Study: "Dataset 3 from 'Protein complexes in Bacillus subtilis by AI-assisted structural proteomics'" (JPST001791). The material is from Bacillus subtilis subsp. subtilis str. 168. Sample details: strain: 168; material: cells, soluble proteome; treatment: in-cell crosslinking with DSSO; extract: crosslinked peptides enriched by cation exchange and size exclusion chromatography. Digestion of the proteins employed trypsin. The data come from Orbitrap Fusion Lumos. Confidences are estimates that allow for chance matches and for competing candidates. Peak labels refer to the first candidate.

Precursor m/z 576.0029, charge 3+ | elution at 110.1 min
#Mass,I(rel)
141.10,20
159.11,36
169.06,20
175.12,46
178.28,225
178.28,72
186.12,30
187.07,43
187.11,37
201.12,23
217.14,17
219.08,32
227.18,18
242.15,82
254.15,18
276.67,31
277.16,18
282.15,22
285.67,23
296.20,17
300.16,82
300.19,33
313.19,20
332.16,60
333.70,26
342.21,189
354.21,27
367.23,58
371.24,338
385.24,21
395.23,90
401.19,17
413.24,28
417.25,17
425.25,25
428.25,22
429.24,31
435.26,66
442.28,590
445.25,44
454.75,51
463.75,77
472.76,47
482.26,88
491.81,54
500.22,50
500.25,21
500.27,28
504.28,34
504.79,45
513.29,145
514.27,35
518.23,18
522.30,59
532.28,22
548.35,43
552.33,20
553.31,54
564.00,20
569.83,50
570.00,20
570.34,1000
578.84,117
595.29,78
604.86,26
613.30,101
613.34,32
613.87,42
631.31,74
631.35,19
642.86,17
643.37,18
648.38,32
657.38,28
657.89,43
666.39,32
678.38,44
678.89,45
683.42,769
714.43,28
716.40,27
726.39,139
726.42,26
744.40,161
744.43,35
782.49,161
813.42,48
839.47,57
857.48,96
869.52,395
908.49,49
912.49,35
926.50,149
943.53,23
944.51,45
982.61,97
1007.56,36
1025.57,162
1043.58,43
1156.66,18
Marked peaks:
  175.12 y1 +R
  371.24 y3 +PV
  186.12 y3^2+
  442.28 y4 +A
  570.34 y5 +Q
  285.67 y5^2+
  683.42 y6 +L
  342.21 y6^2+
  782.49 y7 +V
  869.52 y8 +S
  435.26 y8^2+
  982.61 y9 +L
  491.81 y9^2+
  548.35 y10^2+ +L
  613.87 y11^2+ +M
  657.38 y12^2+ +S
  187.07 b2 +EG
  300.16 b3 +L
  413.24 b4 +L
  500.27 b5 +S
  631.31 b6 +M
  744.40 b7 +L
  857.48 b8 +L
  944.51 b9 +S
  1043.58 b10 +V
  1156.66 b11 +L
  354.21 y3-17
  425.25 y4-17
  553.31 y5-17
  277.16 y5-17^2+
  666.39 y6-17
  333.70 y6-17^2+
  604.86 y11-18^2+
  648.38 y12-18^2+
  169.06 b2-18
  282.15 b3-18
  395.23 b4-18
  482.26 b5-18
  613.30 b6-18
  726.39 b7-18
  839.47 b8-18
  926.50 b9-18
  1025.57 b10-18
  385.24 a4
  716.40 a7
  570.00 precursor-18^3+
  159.11 int. SV-28
  187.11 int. SV
  201.12 int. LS
  219.08 int. SM
  227.18 int. LL
  242.15 int. LQ
  300.19 int. LSV
  313.19 int. LQA
  332.16 int. LSM
  428.25 int. SVLQ
  445.25 int. LLSM
  657.89 y12^2+ isotope
Candidates: {"EGLLSMLLSVLQAPVR": "confident"}
Mods: none
Molecular formula: C77H136N20O22S
Theoretical neutral mass: 1724.9859 Da
Precursor error: +0.6 ppm
Intensity explained: 76%
Bonds covered: 13 of 15
Protein match: Large ribosomal subunit protein uL10 (rplJ, P42923)
Location: 133-148
Organism: Bacillus subtilis
Neutral mass: 1724.987 Da
Residues the ladder does not order: E1-G2, P14-V15